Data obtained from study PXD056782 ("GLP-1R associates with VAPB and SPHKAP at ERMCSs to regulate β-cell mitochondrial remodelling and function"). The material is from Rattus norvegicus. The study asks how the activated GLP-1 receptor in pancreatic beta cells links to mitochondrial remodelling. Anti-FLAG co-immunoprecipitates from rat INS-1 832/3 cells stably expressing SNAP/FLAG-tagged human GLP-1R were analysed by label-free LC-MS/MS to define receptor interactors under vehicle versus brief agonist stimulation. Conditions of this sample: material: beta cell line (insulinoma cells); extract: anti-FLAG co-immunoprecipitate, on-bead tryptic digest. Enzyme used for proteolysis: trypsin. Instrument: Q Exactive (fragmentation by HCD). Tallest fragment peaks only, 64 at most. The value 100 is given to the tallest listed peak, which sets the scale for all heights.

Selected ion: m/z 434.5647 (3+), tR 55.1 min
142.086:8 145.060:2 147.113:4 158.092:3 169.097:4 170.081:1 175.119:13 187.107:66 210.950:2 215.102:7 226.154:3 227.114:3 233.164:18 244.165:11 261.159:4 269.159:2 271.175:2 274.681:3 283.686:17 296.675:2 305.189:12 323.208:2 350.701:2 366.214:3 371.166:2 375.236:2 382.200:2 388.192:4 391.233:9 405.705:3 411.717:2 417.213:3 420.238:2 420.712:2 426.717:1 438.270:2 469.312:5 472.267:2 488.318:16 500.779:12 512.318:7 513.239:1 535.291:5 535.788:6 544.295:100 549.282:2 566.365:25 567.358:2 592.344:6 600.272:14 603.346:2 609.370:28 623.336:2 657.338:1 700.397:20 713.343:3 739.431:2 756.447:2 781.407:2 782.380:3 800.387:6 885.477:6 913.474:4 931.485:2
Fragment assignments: 175.119 [y1]; 375.236 [y3]; 488.318 [y4]; 603.346 [y5]; 700.397 [y6]; 350.701 [y6++]; 472.267 [y8++]; 500.779 [y9++]; 544.295 [y10++]; 215.102 [b2]; 158.092 [y1-NH3]; 271.175 [y2-NH3]; 420.238 [y7-NH3++]; 535.291 [y10-H2O++]; 187.107 [a2]; 145.060 [internal SG]; 388.192 [internal SGSR]; 535.788 [y10-H2O++ iso1]
Rank 1: DVSGSRPDLSLR
Probability correct: 99%
Next best: nothing close
Molecular formula: C53H92N18O20; Calculated mass: 1300.6735 Da; Precursor error: -1.0 ppm; Source protein: Glutaminyl-peptide cyclotransferase (Qpct, D4AC85); Residues: 184-195; Neutral mass: 1300.672 Da; Stretches of unproven order: D1-V2, S5-R6, S10-L11